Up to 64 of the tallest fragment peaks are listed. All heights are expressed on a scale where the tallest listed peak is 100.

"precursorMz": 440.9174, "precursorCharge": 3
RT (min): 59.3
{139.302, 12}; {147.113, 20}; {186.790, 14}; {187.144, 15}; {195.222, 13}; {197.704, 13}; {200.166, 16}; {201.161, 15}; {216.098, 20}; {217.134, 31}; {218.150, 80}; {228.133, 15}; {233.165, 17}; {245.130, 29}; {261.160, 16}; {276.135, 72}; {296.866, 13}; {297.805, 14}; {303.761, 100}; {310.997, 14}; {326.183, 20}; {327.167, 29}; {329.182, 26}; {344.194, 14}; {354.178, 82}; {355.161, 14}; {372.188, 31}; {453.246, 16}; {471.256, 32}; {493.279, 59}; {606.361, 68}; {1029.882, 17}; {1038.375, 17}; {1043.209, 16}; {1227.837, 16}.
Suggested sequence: QSGVVPFIFQAK (near certain, 99%)
Formula: C63H97N15O16; Theoretical neutral mass: 1319.7238 Da; Mass error: +5.0 ppm; Share of listed intensity explained: 63%; Backbone bonds with an ion: 7 of 11; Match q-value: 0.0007; Residues whose order the peaks leave open: Q1-S2, G3-V4, P6-F7, F9-Q10
Fragment annotation:
{139.302, 12} ?; {147.113, 20} y1; {186.790, 14} ?; {187.144, 15} ?; {195.222, 13} ?; {197.704, 13} ?; {200.166, 16} ?; {201.161, 15} ?; {216.098, 20} b2; {217.134, 31} internal-PF-CO; {218.150, 80} y2; {228.133, 15} ?; {233.165, 17} internal-FI-CO; {245.130, 29} internal-PF; {261.160, 16} internal-FI; {276.135, 72} internal-FQ; {296.866, 13} ?; {297.805, 14} ?; {303.761, 100} ?; {310.997, 14} ?; {326.183, 20} ?; {327.167, 29} ?; {329.182, 26} y3-NH3; {344.194, 14} a4; {354.178, 82} b4-H2O; {355.161, 14} b4-NH3; {372.188, 31} b4; {453.246, 16} b5-H2O; {471.256, 32} b5; {493.279, 59} y4; {606.361, 68} y5; {1029.882, 17} ?; {1038.375, 17} ?; {1043.209, 16} ?; {1227.837, 16} ?.

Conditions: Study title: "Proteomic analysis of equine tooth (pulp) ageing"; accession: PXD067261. The sample analysed here came from Equus caballus. Protein digestion was performed with trypsin. MS/MS acquired on Q Exactive HF.